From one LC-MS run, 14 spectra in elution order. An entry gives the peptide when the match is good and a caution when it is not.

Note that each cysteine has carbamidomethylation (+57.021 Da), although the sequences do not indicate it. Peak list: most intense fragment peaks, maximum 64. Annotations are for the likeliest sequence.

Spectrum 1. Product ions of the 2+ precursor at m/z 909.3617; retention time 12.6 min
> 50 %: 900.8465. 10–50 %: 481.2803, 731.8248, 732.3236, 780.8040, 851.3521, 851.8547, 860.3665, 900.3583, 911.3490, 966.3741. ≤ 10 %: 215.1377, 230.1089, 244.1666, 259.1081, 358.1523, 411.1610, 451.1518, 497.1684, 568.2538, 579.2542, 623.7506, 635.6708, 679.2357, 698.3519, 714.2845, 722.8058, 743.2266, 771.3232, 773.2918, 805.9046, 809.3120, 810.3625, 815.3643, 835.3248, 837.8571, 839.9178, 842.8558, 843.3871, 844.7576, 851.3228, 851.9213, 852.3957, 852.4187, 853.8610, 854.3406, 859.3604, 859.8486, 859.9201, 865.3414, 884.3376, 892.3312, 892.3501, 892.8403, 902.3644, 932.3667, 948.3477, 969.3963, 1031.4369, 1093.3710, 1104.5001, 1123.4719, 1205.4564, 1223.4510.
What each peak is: no ion series assigned
Candidates: no peptide assigned
Precursor neutral mass: 1816.709 Da

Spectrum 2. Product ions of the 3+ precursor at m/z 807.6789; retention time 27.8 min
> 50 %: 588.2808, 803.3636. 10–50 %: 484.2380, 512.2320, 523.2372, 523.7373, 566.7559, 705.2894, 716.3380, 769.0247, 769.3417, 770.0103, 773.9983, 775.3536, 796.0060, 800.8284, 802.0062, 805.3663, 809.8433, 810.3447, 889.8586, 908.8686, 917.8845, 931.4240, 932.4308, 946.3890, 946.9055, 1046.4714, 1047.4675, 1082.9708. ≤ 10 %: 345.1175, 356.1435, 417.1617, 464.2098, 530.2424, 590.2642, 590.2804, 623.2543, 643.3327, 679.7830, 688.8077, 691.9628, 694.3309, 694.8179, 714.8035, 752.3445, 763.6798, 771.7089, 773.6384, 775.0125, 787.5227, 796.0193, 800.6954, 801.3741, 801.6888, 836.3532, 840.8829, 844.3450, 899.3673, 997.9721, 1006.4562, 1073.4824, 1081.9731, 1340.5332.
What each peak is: y5 = 588.28, y6 +Q = 716.34, y7 +S = 803.36, y8 +Q = 931.42, y9^2+ +N = 523.24, y10^2+ +S = 566.76, y13^2+ +PGT = 694.33, y16^2+ +SHS[Phospho] = 889.86, y17^2+ +L = 946.39, y19^2+ +SL = 1046.47, y20^2+ +A = 1081.97, b4 = 417.16, b5 +L = 530.24, b6 +L = 643.33, b15^2+ = 809.84, y16-H3PO4^2+ = 840.88, y20-NH3^2+ = 1073.48, b5-H2O = 512.23, b13-H2O^2+ = 679.78, b15-H2O^2+ = 800.83, b16-H2O^2+ = 844.35, b17-NH3^2+ = 908.87, prec-H3PO4^3+ = 775.01, prec-H2O^3+ = 801.69, prec-NH3^3+ = 802.01, y9^2+ iso1 = 523.74, b15^2+ iso1 = 810.34, y8 iso1 = 932.43
Candidates:
1. EEASLLSHS[Phospho]PGTSNQSQPCSPK [70%]
2. EEASLLS[Phospho]HSPGTSNQSQPCSPK [10%]
3. EEASLLSHSPGTS[Phospho]NQSQPCSPK [10%]
4. EEASLLSHSPGT[Phospho]SNQSQPCSPK [5%]
These differ only in where the modification sits.
Protein: mRNA (2'-O-methyladenosine-N(6)-)-methyltransferase (PCIF1, Q9H4Z3)
Precursor neutral mass: 2420.015 Da

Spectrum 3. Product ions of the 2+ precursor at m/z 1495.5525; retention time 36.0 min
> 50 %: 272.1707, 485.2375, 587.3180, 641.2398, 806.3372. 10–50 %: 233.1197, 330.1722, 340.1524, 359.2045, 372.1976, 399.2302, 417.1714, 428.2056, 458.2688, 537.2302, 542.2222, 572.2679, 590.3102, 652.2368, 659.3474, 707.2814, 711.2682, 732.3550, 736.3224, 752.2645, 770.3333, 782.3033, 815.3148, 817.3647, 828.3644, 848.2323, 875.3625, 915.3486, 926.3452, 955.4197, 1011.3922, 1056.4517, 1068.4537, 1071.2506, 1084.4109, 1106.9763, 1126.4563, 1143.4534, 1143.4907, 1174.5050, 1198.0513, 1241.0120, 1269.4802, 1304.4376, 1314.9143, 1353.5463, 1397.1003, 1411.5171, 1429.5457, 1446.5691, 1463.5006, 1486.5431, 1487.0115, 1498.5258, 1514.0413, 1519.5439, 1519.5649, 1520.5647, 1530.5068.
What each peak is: y2 +PR = 272.17, y3 +S = 359.20, y4 +V = 458.27, y5 +E = 587.32, y7 +DD = 817.36, y12 = 1530.51, b8 = 806.34, b10 +SY = 1056.45, b11 +S = 1143.49, y11-H3PO4 = 1269.48, y13-H3PO4 = 1519.56, b5-H2O = 485.24, b6-H2O = 572.27, b9-H2O = 875.36, b11-NH3 = 1126.46, prec-NH3^2+ = 1486.54, y13-H3PO4 iso1 = 1520.56
Candidates:
1. SISQSSTDSYSSAASYTDS[Phospho]S[Phospho]DDEVSPR at M+1 [60%]
2. SISQSSTDSYSSAASYT[Phospho]DSS[Phospho]DDEVSPR at M+1 [20%]
3. SISQSSTDSYSSAASYT[Phospho]DS[Phospho]SDDEVSPR at M+1 [5%]
4. another sequence or form [15%]
These differ only in where the modification sits.
Precursor neutral mass: 2989.090 Da (M+1 peak)

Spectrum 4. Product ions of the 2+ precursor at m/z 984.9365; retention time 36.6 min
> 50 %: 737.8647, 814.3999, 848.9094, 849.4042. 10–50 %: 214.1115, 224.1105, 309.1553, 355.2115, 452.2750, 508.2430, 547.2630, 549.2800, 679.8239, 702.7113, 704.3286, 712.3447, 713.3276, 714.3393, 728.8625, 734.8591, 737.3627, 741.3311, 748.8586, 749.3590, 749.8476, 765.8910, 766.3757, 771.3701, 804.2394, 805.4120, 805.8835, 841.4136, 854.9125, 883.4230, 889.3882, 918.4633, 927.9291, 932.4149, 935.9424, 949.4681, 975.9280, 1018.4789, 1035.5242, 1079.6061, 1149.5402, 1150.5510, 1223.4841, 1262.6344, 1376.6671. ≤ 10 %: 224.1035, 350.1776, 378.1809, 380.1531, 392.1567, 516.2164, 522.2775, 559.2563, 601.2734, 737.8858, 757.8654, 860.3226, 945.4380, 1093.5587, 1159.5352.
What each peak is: y5 = 549.28, y6 +Y = 712.34, y7 +H = 849.40, y9 +SV = 1035.52, y11 +GG = 1149.54, y12 +L = 1262.63, y14 +GG = 1376.67, y15^2+ +P = 737.36, y16^2+ +G = 765.89, y17^2+ +P = 814.40, y9-NH3 = 1018.48, y14-H2O^2+ = 679.82, y15-NH3^2+ = 728.86, y17-H2O^2+ = 805.41, y17-NH3^2+ = 805.88, y18-H3PO4^2+ = 848.91, y18-NH3^2+ = 889.39, y19-H2O^2+ = 932.41, b14-H3PO4 = 1159.54, prec-H3PO4^2+ = 935.94, prec-H2O^2+ = 975.93, int. PGPG = 309.16, y11 iso1 = 1150.55
Candidates:
1. SSS[Phospho]PGPGGLGGSVHYATMAR [75%]
2. S[Phospho]SSPGPGGLGGSVHYATMAR [20%]
These differ only in where the modification sits.
Protein: Dedicator of cytokinesis protein 7 (DOCK7, Q96N67)
Precursor neutral mass: 1967.858 Da

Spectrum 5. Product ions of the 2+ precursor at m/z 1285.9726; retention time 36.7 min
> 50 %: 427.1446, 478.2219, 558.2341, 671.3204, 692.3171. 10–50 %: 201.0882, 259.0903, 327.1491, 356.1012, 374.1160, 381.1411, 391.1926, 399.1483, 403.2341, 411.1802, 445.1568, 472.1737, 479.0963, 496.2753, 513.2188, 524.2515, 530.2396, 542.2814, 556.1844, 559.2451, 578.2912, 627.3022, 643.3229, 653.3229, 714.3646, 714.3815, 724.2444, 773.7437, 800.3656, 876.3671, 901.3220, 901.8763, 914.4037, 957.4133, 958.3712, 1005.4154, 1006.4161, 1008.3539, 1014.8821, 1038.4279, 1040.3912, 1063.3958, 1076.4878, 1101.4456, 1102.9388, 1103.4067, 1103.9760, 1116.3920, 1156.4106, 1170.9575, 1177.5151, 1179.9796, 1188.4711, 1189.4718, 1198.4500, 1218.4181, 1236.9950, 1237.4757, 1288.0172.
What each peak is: y3 +TDR = 391.19, y4 +S = 478.22, y6 +DV = 692.32, y18^2+ = 1063.40, y20^2+ +DA = 1156.41, b2 +EE = 259.09, b3 +D = 374.12, b4 +A = 445.16, b5 +L = 558.23, b6 +L = 671.32, b7 +E = 800.37, b8 +N = 914.40, y8-H3PO4 = 876.37, y9-H3PO4 = 1005.42, y16-H3PO4^2+ = 901.32, b3-H2O = 356.10, b4-H2O = 427.14, a5 = 530.24, a6 = 643.32, y9-H3PO4 iso1 = 1006.42
Candidates:
1. EEDALLENGS[Phospho]QSNES[Phospho]DDVSTDR at M+1 [40%]
2. EEDALLENGSQS[Phospho]NES[Phospho]DDVSTDR at M+1 [40%]
3. EEDALLENGSQS[Phospho]N[Deamidated]ES[Phospho]DDVSTDR [10%]
Protein: Solute carrier family 41 member 1 (SLC41A1, Q8IVJ1)
Precursor neutral mass: 2569.931 Da (M+1 peak)

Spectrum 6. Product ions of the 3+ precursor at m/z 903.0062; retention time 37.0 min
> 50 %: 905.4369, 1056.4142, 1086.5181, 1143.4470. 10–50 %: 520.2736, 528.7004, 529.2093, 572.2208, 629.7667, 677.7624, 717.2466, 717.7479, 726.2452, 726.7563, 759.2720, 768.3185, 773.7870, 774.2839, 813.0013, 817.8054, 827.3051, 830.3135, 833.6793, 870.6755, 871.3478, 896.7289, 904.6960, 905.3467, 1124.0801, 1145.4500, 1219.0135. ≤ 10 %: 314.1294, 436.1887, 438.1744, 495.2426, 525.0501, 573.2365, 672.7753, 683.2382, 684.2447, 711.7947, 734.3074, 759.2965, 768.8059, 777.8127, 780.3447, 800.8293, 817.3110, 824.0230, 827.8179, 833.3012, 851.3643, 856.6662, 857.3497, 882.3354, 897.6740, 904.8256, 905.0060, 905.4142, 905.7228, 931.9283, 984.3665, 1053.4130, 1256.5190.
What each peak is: y3 +ECK = 436.19, y5 +CY = 759.27, y6 +A = 830.31, y8 +PE = 1056.41, y8^2+ = 528.70, y9 +S = 1143.45, y9^2+ = 572.22, y10 +L = 1256.52, b5 = 520.27, y13-H2O^2+ = 777.81
Candidates:
1. PEPPVS[Phospho]GEM[Oxidation]DDNSLSPEACYECK [80%]
2. PEPPVSGEM[Oxidation]DDNS[Phospho]LSPEACYECK [10%]
These differ only in where the modification sits.
Protein: Fibrillin-1 (FBN1, P35555)
Precursor neutral mass: 2705.997 Da

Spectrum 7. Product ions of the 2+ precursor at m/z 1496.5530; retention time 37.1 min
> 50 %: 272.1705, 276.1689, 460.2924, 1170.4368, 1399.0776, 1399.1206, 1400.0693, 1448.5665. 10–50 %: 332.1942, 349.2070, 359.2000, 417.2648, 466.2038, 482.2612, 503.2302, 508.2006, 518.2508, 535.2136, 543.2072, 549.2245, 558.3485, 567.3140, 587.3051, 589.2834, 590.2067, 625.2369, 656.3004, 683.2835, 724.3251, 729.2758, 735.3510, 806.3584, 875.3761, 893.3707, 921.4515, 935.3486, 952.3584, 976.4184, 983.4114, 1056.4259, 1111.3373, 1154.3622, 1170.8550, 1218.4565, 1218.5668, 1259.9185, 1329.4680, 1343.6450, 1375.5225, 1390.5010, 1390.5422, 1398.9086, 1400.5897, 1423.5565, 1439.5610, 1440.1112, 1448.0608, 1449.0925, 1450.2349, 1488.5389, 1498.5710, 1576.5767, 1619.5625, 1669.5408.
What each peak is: no ion series assigned
Candidates: unassigned
Precursor neutral mass: 2991.091 Da

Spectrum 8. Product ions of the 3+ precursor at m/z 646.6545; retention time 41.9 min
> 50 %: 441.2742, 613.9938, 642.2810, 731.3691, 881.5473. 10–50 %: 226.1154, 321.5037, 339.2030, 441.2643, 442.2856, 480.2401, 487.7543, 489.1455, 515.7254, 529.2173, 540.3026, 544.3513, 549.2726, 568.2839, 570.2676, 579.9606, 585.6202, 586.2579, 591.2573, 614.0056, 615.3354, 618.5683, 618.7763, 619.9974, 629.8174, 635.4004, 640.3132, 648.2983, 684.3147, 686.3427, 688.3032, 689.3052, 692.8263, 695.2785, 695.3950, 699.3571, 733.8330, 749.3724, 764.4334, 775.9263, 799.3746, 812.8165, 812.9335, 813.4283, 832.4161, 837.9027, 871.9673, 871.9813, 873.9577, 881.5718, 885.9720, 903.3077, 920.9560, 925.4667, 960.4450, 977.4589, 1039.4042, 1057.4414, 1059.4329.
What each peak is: no ion series assigned
Candidates: none found
Precursor neutral mass: 1936.942 Da

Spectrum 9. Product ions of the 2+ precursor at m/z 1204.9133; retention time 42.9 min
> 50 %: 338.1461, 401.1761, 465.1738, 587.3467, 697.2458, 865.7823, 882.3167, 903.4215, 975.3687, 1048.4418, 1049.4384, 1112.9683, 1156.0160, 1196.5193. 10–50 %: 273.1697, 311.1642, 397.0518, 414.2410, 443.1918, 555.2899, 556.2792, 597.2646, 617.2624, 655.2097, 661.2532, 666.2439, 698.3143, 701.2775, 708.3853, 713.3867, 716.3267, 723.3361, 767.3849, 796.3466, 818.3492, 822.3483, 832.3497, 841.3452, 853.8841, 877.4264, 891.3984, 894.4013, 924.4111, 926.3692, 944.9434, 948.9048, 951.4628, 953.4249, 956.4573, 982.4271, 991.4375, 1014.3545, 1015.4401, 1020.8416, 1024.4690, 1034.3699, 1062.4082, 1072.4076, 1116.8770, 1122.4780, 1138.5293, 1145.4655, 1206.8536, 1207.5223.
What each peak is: y4 = 414.24, y8 = 926.37, y14^2+ = 865.78, b3 +VWD = 401.18, b6 +YNY = 841.35, b5-NH3 = 661.25
Candidates:
1. VWDYNYDDES[Phospho]DS[Phospho]DTEAAPR at M+1 [20%]
2. VWDYNYDDES[Phospho]DSDT[Phospho]EAAPR at M+1 [5%]
3. another sequence or form [75%]
These differ only in where the modification sits.
Precursor neutral mass: 2407.812 Da (M+1 peak)

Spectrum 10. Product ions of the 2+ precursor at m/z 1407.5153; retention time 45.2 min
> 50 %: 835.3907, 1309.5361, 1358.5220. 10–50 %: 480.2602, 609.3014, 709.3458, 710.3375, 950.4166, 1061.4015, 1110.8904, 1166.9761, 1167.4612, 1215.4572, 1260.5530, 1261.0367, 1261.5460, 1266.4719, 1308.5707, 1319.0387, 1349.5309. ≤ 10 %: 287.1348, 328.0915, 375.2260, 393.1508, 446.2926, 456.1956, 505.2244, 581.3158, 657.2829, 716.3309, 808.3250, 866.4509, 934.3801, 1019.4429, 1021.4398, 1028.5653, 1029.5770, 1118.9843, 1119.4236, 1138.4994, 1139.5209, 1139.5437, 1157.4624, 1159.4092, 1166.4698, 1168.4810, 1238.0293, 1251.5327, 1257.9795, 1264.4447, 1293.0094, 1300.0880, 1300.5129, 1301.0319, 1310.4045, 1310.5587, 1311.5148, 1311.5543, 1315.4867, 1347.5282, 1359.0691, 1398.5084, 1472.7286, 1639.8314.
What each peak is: y4 = 480.26, y5 +E = 609.30, y7 +PE = 835.39, y8 +D = 950.42, y11 +GHS[Phospho] = 1311.51, y21^2+ = 1264.44, b3 +GQT = 287.13, y9-H3PO4 = 1019.44, y21-H3PO4^2+ = 1215.46, b7-H3PO4 = 709.35, prec-H3PO4^2+ = 1358.52, prec-H2O^2+ = 1398.51
Candidates:
1. GQTPLT[Phospho]EGS[Phospho]EDLDGHS[Phospho]DPEESFAR [50%]
2. another sequence or form [50%]
Precursor neutral mass: 2813.016 Da

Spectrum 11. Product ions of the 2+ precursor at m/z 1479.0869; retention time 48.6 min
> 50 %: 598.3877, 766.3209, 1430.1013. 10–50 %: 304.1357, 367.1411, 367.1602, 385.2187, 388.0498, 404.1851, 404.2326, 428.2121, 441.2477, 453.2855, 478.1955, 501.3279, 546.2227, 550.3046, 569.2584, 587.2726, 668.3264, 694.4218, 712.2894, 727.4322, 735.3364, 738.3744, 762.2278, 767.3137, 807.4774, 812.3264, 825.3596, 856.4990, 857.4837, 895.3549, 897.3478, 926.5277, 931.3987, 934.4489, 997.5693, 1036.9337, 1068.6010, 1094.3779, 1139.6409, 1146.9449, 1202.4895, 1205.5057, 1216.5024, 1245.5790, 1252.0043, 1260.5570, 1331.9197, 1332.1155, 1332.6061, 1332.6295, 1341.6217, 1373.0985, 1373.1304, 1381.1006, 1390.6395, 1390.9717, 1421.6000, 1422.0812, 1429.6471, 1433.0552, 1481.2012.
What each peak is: y5 = 598.39, y6 +E = 727.43, y8 +AQ = 926.53, y9 +A = 997.57, y10 +A = 1068.60, y11 +A = 1139.64, b3 +DIR = 385.22, b6 +S[Phospho]DV = 766.32, b7 +E = 895.35, b5-H3PO4 = 569.26, b6-H3PO4 = 668.33, prec-H3PO4^2+ = 1430.10
Candidates:
1. DIRS[Phospho]DVEES[Phospho]DS[Phospho]SEEAAAAQEPLQLK [30%]
2. DIRS[Phospho]DVEES[Phospho]DSS[Phospho]EEAAAAQEPLQLK [25%]
3. DIRS[Phospho]DVEESDS[Phospho]S[Phospho]EEAAAAQEPLQLK [25%]
4. another sequence or form [20%]
These differ only in where the modification sits.
Protein: Ceramide synthase 4 (CERS4, Q9HA82)
Precursor neutral mass: 2956.159 Da

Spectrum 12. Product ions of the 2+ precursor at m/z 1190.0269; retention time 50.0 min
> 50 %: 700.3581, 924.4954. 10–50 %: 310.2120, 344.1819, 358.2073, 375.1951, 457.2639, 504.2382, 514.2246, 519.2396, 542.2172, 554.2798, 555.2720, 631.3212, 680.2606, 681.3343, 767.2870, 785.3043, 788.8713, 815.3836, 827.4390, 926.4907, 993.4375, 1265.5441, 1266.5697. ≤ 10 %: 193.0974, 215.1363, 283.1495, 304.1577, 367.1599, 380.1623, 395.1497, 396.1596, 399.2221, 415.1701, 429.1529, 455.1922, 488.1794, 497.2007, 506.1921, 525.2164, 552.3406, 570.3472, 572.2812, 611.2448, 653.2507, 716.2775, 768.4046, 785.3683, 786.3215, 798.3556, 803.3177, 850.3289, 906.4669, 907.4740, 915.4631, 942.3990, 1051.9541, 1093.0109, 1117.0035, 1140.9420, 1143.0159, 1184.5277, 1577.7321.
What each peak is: y3 +NPK = 358.21, y5 +LC = 631.32, y7 +PV = 827.44, y8 +P = 924.50, y11 +SSS[Phospho] = 1265.54, y14^2+ +PTL = 788.87, b4 = 395.15, b5 +F = 542.22, b7 +SS = 716.28, b8 +S = 803.32, y8-NH3 = 907.47, b6-H2O = 611.24, b8-H2O = 785.30, a4 = 367.16, a5 = 514.22, int. PVL = 310.21, int. SPTL = 399.22, int. SGYF = 455.19, int. PTLSSS[Phospho] = 653.25, int. PPVLCN = 681.33
Candidates:
1. SSGYFSSSPTLSSS[Phospho]PPVLCNPK [55%]
2. SSGYFSSSPTLS[Phospho]SSPPVLCNPK [20%]
3. SSGYFSSSPTLSS[Phospho]SPPVLCNPK [10%]
These differ only in where the modification sits.
Protein: DEP domain-containing mTOR-interacting protein (DEPTOR, Q8TB45)
Precursor neutral mass: 2378.039 Da

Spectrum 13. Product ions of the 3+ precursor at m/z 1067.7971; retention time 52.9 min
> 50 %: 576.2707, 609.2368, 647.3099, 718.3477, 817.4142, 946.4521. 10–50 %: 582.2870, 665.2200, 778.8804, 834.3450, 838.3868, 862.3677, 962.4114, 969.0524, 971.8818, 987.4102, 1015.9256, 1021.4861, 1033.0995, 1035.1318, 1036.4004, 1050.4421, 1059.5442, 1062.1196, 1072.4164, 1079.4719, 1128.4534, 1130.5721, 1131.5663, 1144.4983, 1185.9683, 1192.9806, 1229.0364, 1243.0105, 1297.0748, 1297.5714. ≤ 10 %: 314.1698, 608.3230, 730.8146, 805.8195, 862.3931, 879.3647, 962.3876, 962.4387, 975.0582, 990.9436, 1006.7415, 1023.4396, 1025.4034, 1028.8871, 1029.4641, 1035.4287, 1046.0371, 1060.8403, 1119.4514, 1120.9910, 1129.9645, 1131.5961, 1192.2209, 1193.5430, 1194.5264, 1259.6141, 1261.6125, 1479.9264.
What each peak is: y6 = 576.27, y7 +A = 647.31, y8 +A = 718.35, y9 +V = 817.41, y10 +E = 946.45, y11 +I = 1059.54, y12 +A = 1130.57, y13 +E = 1259.61, y16^2+ +PQ[Deamidated]A = 778.88, y26^2+ = 1297.07, b5 = 609.24, b7 +PQ = 834.35, b8 +Q = 962.41, b18^2+ = 971.88, b19^2+ +E = 1036.40, b21^2+ +AI = 1128.45, b22^2+ +E = 1192.98, b6-H3PO4 = 608.32, b14-H3PO4^2+ = 730.81, b19-H3PO4^2+ = 987.41, b21-H3PO4^2+ = 1079.47, b21-H2O^2+ = 1119.45, b23-H3PO4^2+ = 1193.54, b24-H3PO4^2+ = 1229.04, prec-H3PO4^3+ = 1035.13, prec-NH3^3+ = 1062.12, int. EAI = 314.17, y12 iso1 = 1131.57, y26^2+ iso1 = 1297.57
Candidates:
1. RVS[Phospho]GEPQQS[Phospho]GDGSLSPQ[Deamidated]AEAIEVAAGESAGR [90%]
Mass error: +1.1 ppm
Share of listed intensity explained: 69%
Protein: Chloride intracellular channel protein 6 (CLIC6, Q96NY7)
Precursor neutral mass: 3200.369 Da
Order taken from the database: R1-E5, P6-Q7, S9-S15, P16-A18, G26-R31

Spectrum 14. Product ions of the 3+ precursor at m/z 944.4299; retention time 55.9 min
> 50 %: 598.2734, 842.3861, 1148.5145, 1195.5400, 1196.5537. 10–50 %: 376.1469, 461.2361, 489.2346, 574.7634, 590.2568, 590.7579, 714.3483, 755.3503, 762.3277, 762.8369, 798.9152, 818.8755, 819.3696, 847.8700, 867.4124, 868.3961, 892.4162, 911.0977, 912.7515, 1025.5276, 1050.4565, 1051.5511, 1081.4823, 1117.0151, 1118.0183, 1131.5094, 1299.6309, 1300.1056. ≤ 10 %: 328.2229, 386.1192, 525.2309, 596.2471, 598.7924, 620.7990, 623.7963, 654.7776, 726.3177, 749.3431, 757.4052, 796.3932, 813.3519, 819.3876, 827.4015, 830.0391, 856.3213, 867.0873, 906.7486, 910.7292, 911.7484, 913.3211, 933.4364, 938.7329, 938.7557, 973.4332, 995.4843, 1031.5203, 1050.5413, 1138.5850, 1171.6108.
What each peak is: y8 = 868.40, y11 +PTE = 1195.54, y11^2+ = 598.27, y15^2+ = 842.39, b11 = 1148.51, b8-H3PO4 = 755.35, b11-H3PO4 = 1050.54, prec-NH3^3+ = 938.76, int. PDY = 376.15, int. PDYL = 489.23, y11 iso1 = 1196.55
Candidates:
1. SPVSESVS[Phospho]PVVPDYLPTEN[Deamidated]GDFLSSK [60%]
2. another sequence or form [40%]
Precursor neutral mass: 2830.268 Da

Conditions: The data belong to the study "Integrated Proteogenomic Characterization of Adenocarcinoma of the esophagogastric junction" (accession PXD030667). This sample is of Homo sapiens origin. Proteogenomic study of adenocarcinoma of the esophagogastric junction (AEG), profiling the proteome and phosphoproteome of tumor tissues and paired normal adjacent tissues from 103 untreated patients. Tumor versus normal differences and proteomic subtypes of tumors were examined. Protease for the digest: trypsin. Spectra were acquired on autoflex.